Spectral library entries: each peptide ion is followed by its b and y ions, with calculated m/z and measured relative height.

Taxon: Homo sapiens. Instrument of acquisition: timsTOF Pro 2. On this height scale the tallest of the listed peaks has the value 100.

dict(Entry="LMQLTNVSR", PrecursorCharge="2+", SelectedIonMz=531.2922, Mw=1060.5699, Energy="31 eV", mz=[361.219, 475.262, 576.310, 689.394, 800.433, 817.453], I=[40, 30, 79, 100, 11, 26], label=["y3", "y4", "y5", "y6", "b7", "y7"])

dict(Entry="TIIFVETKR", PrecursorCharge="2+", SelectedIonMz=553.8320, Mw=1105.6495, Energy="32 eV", mz=[328.223, 404.262, 475.292, 533.304, 632.373, 779.441, 892.525, 1005.609], I=[14, 25, 8, 59, 100, 34, 42, 17], label=["b3", "y3", "b4", "y4", "y5", "y6", "y7", "y8"])

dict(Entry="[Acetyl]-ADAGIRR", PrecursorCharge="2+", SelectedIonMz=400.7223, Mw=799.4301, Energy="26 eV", mz=[300.119, 331.220, 357.140, 501.326, 572.363, 626.326, 687.390], I=[51, 51, 66, 71, 100, 73, 51], label=["b3", "y2", "b4", "y4", "y5", "b6", "y6"])

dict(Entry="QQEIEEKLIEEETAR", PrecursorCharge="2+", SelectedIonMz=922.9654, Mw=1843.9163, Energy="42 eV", mz=[386.167, 499.251, 605.289, 628.294, 734.332, 757.336, 847.416, 960.500, 998.515, 1088.595, 1111.599, 1217.637, 1346.680, 1459.764, 1588.807], I=[100, 20, 93, 50, 59, 77, 93, 84, 80, 43, 18, 43, 18, 20, 43], label=["b3", "b4", "y5", "b5", "y6", "b6", "y7", "y8", "b8", "y9", "b9", "y10", "y11", "y12", "y13"])

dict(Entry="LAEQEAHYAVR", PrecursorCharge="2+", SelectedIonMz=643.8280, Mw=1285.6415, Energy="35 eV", mz=[314.171, 442.230, 508.288, 642.309, 645.347, 716.384, 845.426, 973.485, 1102.528], I=[60, 40, 59, 11, 38, 41, 100, 33, 12], label=["b3", "b4", "y4", "b6", "y5", "y6", "y7", "y8", "y9"])